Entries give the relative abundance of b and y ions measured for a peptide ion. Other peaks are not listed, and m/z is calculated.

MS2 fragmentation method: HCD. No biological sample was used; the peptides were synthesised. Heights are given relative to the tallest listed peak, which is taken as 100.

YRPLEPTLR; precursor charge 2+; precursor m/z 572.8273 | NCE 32
175.119	29	y1
320.172	39	b2
413.245	18	y7 2+
486.303	39	y4
491.296	4	y8 2+
615.346	7	y5
659.351	32	b5
825.483	100	y7
857.452	11	b7
970.536	11	b8

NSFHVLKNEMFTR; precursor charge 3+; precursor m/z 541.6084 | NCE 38
175.119	56	y1
202.082	24	b2
276.167	28	y2
349.151	7	b3
423.235	89	y3
463.232	18	y7 2+
486.210	35	b4
519.774	3	y8 2+
554.276	100	y4
585.278	24	b5
637.837	15	y10 2+
683.318	71	y5
698.362	13	b6
797.361	89	y6
925.456	41	y7
1038.540	59	y8
1137.609	28	y9

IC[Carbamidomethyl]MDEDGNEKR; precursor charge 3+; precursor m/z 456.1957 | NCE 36
175.119	72	y1
274.122	15	b2
302.164	16	y5 2+
303.214	54	y2
359.678	11	y6 2+
424.199	12	y7 2+
432.257	17	y3
481.712	17	y8 2+
546.299	14	y4
603.321	98	y5
718.348	61	y6
847.390	56	y7
962.417	100	y8
1093.458	12	y9

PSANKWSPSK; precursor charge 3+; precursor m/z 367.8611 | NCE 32
147.113	49	y1
166.102	4	y3 2+
185.092	51	b2
234.145	53	y2
256.129	9	b3
331.198	100	y3
366.706	4	y6 2+
370.172	12	b4
386.193	5	b7 2+
418.230	82	y4
423.727	9	y7 2+
459.246	4	y8 2+
498.267	9	b5
502.762	14	y9 2+
604.309	34	y5
684.346	3	b6
732.404	10	y6
771.378	5	b7
846.447	7	y7

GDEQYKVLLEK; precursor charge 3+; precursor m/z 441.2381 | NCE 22
147.113	6	y1
173.056	24	b2
195.123	1	y3 2+
251.665	5	y4 2+
276.155	5	y2
301.200	3	y5 2+
302.098	2	b3
361.161	2	b6 2+
365.247	6	y6 2+
389.239	21	y3
410.695	2	b7 2+
430.157	2	b4
446.779	14	y7 2+
467.237	2	b8 2+
502.324	24	y4
510.808	13	y8 2+
575.329	100	y9 2+
593.220	5	b5
601.392	13	y5
632.843	24	y10 2+
721.315	3	b6
729.487	2	y6
820.384	6	b7
892.550	2	y7
933.468	1	b8

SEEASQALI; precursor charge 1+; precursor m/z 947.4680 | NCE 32
132.102	4	y1
217.082	84	b2
245.186	8	y2
346.124	100	b3
417.162	74	b4
504.194	24	b5
632.252	21	b6
703.289	81	b7
816.373	9	b8

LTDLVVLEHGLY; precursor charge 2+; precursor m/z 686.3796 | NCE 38
182.081	13	y1
215.139	27	b2
295.165	1	y2
330.166	100	b3
352.187	3	y3
443.250	15	b4
489.246	64	y4
542.318	7	b5
618.288	13	y5
641.387	4	b6
731.372	15	y6
830.441	21	y7
929.509	11	y8
1042.593	3	y9
1077.594	4	b10
1157.620	6	y10
1258.668	2	y11

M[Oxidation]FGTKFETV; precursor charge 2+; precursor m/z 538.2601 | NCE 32
118.086	59	y1
219.134	100	y2
295.111	43	b2
348.177	4	y3
352.133	16	b3
429.197	7	b7 2+
453.180	14	b4
479.721	12	b8 2+
495.245	3	y4
623.340	18	y5
724.388	17	y6
728.344	14	b6
781.409	70	y7
857.386	34	b7
928.477	22	y8
958.434	16	b8